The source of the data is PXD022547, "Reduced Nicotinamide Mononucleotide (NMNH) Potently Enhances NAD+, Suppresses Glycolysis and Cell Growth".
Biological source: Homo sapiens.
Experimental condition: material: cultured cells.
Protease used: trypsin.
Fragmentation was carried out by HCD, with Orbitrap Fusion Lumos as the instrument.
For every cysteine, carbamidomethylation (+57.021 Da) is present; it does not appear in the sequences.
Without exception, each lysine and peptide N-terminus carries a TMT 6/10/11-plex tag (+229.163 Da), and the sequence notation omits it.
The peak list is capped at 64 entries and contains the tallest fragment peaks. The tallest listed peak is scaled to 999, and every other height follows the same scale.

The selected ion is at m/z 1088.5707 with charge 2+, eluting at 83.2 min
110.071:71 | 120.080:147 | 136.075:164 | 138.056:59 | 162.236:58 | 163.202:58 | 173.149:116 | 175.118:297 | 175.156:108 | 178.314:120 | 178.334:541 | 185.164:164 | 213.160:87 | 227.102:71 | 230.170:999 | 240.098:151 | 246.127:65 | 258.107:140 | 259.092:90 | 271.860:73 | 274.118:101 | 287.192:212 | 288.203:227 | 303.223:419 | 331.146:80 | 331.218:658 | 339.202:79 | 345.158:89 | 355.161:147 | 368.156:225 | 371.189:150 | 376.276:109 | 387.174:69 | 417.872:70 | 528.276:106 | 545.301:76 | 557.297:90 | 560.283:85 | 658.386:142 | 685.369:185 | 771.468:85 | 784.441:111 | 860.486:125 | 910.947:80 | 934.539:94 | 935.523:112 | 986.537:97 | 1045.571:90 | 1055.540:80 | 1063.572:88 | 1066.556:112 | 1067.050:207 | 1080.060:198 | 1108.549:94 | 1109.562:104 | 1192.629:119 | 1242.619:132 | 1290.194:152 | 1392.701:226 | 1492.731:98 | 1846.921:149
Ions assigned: 175.118 -> y1+; 288.203 -> y2+; 545.301 -> y4+; 658.386 -> y5+; 771.468 -> y6+; 934.539 -> y7+; 1063.572 -> y8+; 1192.629 -> y9+; 1392.701 -> y11+; 331.218 -> b1+; 685.369 -> b4+; 784.441 -> b5+; 1242.619 -> b9+; 528.276 -> y4-NH3+; 1045.571 -> y8-H2O+; 303.223 -> a1+; 1080.060 -> precursor-NH3++; 355.161 -> int(PEQ); 136.075 -> imm. Y; 230.170 -> tag ion
Hits:
1) TPEQVAEEEYLLQELR (prob. 99%)
PTMs: only the fixed ones | Chemical formula: C93[13C]4H155N22[15N]O33 | Theoretical neutral mass: 2175.1262 Da | Mass error: +0.3 ppm | Share of listed intensity explained: 48% | Bond coverage: 11 of 15 | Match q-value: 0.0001 | From protein: DNA methyltransferase 1-associated protein 1 (DMAP1, Q9NPF5) | Location: 237-252 | Measured neutral mass: 2175.127 Da